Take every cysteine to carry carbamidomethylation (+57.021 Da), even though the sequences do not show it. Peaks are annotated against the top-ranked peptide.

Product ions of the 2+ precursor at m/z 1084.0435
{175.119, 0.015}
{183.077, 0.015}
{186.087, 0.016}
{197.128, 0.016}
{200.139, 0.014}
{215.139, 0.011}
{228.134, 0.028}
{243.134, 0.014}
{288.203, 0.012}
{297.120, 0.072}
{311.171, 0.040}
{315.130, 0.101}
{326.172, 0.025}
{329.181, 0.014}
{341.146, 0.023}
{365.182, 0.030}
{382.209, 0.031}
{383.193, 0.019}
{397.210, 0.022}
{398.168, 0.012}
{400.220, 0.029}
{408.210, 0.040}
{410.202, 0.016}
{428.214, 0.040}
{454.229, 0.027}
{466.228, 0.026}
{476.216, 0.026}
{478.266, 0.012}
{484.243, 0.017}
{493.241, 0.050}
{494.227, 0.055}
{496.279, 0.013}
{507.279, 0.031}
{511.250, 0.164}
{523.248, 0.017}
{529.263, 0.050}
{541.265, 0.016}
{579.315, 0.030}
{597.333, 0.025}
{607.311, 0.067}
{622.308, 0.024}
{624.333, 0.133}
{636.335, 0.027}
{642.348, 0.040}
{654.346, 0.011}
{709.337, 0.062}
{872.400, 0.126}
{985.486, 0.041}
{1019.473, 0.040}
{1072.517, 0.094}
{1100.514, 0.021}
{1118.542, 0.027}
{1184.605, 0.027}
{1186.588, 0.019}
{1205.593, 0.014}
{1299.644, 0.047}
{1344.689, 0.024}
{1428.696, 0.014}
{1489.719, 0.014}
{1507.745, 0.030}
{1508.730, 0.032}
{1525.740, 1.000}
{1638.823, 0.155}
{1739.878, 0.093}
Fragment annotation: 1525.74 -> y14 | 511.25 -> b5-H2O | 1638.82 -> y15 | 624.33 -> b6-H2O | 872.40 -> y8 | 315.13 -> b3 | 1072.52 -> y10 | 1739.88 -> y16 | 297.12 -> b3-H2O | 709.34 -> y7 | 529.26 -> b5 | 1299.64 -> y12 | 985.49 -> y9 | 408.21 -> y4 | 428.21 -> b4 | 642.35 -> b6 | 311.17 -> int. NLT-H2O | 507.28 -> y5 | 400.22 -> a4 | 228.13 -> int. NL | 454.23 -> int. LPEN | 622.31 -> y6 | 341.15 -> int. PEN | 541.27 -> int. PENLS | 186.09 -> int. AN | 410.20 -> b4-H2O | 197.13 -> int. LT-H2O | 183.08 -> b2-H2O | 329.18 -> int. NLT | 1428.70 -> y13 | 200.14 -> int. NL-CO | 215.14 -> int. LT | 654.35 -> int. PENLSI
Putative peptide: EANLTLPENLSIYSDVSSSK 0.99
Precursor mass error: +1.5 ppm
Matched intensity: 77%
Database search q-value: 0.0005
Protein: Glycosyltransferase (HWQ14_12985, A0A7H8UFG2)
Taxon: Enterobacter cloacae

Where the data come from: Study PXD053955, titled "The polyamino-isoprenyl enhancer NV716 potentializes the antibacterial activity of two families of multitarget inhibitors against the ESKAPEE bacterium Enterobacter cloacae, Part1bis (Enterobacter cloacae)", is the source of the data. The sample was taken from Enterobacter cloacae. The sample: strain: ATCC 23355; material: cell lysate; extract: streptavidin enrichment of click-labelled proteins. Proteolysis was carried out with trypsin. Recorded on Q Exactive Plus. Fragment m/z values are singly charged equivalents where a charge could be assigned, and as recorded otherwise.